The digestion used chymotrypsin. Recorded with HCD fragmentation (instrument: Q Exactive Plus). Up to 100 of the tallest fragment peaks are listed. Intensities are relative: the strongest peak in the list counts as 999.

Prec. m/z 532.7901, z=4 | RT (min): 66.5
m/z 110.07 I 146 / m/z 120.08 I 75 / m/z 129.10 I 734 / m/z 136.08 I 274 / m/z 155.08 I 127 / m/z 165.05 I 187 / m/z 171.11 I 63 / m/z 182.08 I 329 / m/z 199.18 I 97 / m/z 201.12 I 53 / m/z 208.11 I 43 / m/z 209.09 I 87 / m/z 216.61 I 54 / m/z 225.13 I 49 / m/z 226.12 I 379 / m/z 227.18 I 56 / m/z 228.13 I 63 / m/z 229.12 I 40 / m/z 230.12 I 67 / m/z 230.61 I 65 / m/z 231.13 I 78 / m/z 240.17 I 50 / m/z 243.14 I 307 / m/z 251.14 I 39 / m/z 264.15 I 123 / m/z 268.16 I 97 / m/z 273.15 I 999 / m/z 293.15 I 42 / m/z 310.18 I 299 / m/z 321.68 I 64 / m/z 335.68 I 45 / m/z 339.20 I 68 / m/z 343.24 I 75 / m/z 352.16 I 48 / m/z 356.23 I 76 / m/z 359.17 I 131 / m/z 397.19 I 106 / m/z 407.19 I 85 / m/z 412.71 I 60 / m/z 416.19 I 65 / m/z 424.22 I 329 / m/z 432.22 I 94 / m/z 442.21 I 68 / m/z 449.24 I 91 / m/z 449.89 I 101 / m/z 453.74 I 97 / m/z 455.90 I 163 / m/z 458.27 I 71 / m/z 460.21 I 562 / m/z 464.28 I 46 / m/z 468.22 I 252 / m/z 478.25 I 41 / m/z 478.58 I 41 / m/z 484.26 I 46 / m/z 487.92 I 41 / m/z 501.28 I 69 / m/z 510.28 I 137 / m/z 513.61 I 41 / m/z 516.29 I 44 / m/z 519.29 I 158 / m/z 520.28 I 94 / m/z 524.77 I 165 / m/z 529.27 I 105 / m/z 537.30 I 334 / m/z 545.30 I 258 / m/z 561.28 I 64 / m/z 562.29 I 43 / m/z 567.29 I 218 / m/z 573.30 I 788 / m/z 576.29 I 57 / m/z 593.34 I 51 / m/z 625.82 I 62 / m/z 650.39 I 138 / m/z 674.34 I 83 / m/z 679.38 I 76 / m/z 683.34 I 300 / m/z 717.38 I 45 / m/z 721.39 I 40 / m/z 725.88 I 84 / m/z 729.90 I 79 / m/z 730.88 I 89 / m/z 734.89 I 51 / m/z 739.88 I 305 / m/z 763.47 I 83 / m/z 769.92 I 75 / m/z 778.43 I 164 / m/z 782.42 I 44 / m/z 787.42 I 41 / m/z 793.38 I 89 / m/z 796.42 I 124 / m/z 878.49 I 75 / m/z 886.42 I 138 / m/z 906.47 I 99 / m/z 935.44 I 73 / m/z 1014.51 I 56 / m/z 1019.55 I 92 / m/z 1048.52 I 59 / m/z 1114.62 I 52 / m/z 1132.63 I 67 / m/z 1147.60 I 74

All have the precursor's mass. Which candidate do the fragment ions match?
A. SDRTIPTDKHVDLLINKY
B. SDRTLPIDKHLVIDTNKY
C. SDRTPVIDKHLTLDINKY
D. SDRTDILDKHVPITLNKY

Chosen: A (SDRTIPTDKHVDLLINKY). Tally of matched b and y ions: 25 for A, 12 for B, 8 for C and 8 for D.

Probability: 0.99
Fragment annotation:
182.08	y1
310.18	y2
424.22	y3
537.30	y4
650.39	y5
763.47	y6
878.49	y7
1114.62	y9
679.38	y11++
729.90	y12++
778.43	y13++
519.29	y13+++
359.17	b3
460.21	b4
230.61	b4++
573.30	b5
335.68	b6++
886.42	b8
1014.51	b9
576.29	b10++
625.82	b11++
683.34	b12++
455.90	b12+++
739.88	b13++
796.42	b14++
293.15	y2-NH3
407.19	y3-NH3
520.28	y4-NH3
721.39	y12-NH3++
769.92	y13-NH3++
567.29	b10-H2O++
674.34	b12-H2O++
730.88	b13-H2O++
787.42	b14-H2O++
432.22	a4
545.30	a5
199.18	int LL-CO
201.12	int DL-CO
227.18	int LL
228.13	int IN
229.12	int DL
243.14	int NK
352.16	int HVD
356.23	int INK
110.07	imm H
136.08	imm Y
Likely interfering peptide: RHVNGQDQIVPGLY, charge 3, m/z 532.61; its peaks: y4 449.24, b8 935.44, b9 1048.52, b10 1147.60